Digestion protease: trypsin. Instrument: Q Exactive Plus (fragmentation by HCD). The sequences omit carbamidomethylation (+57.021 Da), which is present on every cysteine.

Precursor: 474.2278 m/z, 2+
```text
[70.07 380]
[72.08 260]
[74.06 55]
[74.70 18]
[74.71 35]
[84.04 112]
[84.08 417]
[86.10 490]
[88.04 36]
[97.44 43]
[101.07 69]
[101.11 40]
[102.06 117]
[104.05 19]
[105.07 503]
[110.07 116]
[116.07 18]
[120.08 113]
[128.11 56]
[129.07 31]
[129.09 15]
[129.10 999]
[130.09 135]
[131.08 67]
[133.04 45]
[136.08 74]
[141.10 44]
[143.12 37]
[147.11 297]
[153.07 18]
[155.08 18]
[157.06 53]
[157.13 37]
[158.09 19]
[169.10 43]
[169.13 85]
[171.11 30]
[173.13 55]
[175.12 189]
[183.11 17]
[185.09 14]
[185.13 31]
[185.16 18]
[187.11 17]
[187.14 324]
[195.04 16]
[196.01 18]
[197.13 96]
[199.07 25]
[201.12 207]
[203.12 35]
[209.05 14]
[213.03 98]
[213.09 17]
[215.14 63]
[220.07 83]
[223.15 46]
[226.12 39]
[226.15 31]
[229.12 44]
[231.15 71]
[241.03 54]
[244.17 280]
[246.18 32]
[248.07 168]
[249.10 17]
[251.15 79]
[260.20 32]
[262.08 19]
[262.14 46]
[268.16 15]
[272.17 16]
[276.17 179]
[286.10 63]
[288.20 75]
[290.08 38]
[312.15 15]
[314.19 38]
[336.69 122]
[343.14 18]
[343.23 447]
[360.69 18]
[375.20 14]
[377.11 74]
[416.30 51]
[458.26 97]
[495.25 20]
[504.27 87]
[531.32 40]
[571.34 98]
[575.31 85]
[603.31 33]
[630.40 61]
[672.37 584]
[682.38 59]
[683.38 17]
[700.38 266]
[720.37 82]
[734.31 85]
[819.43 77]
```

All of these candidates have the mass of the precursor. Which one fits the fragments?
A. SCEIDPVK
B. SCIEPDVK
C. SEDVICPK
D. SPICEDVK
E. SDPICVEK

The answer is A. Matching the b and y ions to the spectrum gives 8 for A, 5 for B, 2 for C, 3 for D and 1 for E.

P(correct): 0.99
Peak identities: {"y1-H2O": 129.10, "imm. L/I": 86.10, "y3": 343.23, "imm. K-NH3": 84.08, "imm. P": 70.07, "y1": 147.11, "y6": 700.38, "imm. V": 72.08, "b2": 248.07, "y1-NH3": 130.09, "imm. E": 102.06, "imm. E-H2O": 84.04, "y5": 571.34, "y4": 458.26, "a2": 220.07, "b3": 377.11, "y6-H2O": 682.38, "imm. C(cam)": 133.04, "imm. K": 101.11, "imm. D": 88.04, "y2": 246.18, "internal DPV": 312.15}
Probably co-isolated: KFPAVETR (2+), giving y1 175.12, y2 276.17, y4 504.27, y5 575.31, y6 672.37, y7 819.43